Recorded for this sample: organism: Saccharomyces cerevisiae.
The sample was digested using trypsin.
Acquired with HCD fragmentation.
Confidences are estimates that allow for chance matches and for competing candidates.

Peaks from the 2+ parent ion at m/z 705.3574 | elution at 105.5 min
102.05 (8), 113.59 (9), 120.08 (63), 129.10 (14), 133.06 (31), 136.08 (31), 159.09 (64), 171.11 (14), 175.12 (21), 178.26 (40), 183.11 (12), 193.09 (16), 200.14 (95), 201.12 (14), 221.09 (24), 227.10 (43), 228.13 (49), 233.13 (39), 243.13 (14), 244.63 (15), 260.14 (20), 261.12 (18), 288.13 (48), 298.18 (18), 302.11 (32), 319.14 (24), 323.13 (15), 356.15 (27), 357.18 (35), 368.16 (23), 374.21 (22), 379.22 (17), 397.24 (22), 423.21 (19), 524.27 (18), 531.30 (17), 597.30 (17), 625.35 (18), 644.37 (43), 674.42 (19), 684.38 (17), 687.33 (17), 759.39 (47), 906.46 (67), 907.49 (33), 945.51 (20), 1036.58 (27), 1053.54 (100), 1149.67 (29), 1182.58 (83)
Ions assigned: y1 at 175.12 | y4 at 531.30 | y5 at 644.37 | y6 at 759.39 | y7 at 906.46 | y8 at 1053.54 | y9 at 1182.58 | b2 at 228.13 | b3 at 357.18 | a2 at 200.14 | imm. E at 102.05 | imm. F at 120.08
Suggested sequence: NLEFFDIENIR
Probability correct: 99%
Close rivals: none in contention
PTMs: none | Mass error: +1.1 ppm | Bond coverage: 7 of 10 | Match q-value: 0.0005